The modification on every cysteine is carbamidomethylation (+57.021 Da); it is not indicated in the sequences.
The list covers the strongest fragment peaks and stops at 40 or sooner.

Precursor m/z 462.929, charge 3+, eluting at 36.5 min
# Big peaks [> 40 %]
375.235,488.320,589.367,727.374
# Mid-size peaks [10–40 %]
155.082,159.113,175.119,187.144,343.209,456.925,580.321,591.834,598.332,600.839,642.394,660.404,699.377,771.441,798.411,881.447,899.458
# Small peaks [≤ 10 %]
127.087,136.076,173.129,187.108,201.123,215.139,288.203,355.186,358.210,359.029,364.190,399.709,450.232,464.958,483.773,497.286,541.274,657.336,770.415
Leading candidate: SVRPGTEATISIR (prob. 0.99)
Chemical formula: C58H103N19O20; Calculated monoisotopic mass: 1385.7627 Da; Source protein: Epithelial sodium channel subunit delta (SCNN1D, P51172); Location: 508-520; Observed mass: 1385.765 Da; Stretches of unproven order: S1-V2, P4-G5
Fragment annotation: 375.235 is y3, 589.367 is y5, 488.320 is y4, 727.374 is b7, 660.404 is y6, 159.113 is a2, 798.411 is b8, 175.119 is y1, 598.332 is b6, 343.209 is b3, 580.321 is b6-H2O, 642.394 is y6-H2O, 187.144 is int. TI-CO, 600.839 is y11 2+, 881.447 is b9-H2O, 456.925 is p-H2O 3+, 699.377 is a7, 591.834 is y11-H2O 2+, 155.082 is int. PG, 899.458 is b9, 771.441 is y7-H2O, 497.286 is b5, 288.203 is y2, 355.186 is b7-H2O 2+, 770.415 is a8, 399.709 is b8 2+, 450.232 is b9 2+, 187.108 is b2, 127.087 is int. PG-CO, 173.129 is int. IS-CO, 201.123 is int. IS, 364.190 is b7 2+, 215.139 is int. TI, 358.210 is y3-NH3

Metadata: Biological source: Homo sapiens. These are HCD spectra.